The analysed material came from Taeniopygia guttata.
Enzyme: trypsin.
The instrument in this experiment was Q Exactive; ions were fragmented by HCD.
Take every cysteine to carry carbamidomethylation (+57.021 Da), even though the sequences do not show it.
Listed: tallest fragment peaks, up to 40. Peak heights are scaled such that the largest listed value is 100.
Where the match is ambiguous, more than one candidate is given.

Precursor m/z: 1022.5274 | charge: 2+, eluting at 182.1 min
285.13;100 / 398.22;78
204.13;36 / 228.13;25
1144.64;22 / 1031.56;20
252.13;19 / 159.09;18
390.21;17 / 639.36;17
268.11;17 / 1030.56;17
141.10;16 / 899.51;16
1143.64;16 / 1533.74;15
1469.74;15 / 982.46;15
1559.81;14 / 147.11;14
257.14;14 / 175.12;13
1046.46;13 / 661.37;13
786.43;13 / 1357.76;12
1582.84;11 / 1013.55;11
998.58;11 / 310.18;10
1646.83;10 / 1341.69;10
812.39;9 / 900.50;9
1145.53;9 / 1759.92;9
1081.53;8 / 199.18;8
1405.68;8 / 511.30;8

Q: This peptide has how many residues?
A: 18 residues long.

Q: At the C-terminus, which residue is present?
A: Lysine [K].

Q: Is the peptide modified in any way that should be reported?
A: Yes. Present: oxidation on M11.

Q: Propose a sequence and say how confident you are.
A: FHLLGAFLVSM(ox)GCATLYK (0.99)

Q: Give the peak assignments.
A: 147.11 -> y1; 310.18 -> y2; 812.39 -> y7; 1046.46 -> y9; 1145.53 -> y10; 1405.68 -> y12; 1533.74 -> y14; 1646.83 -> y15; 1759.92 -> y16; 285.13 -> b2; 398.22 -> b3; 511.30 -> b4; 639.36 -> b6; 786.43 -> b7; 899.51 -> b8; 998.58 -> b9; 982.46 -> y9-CH4SO; 1081.53 -> y10-CH4SO; 1341.69 -> y12-CH4SO; 1469.74 -> y14-CH4SO; 1582.84 -> y15-CH4SO; 257.14 -> a2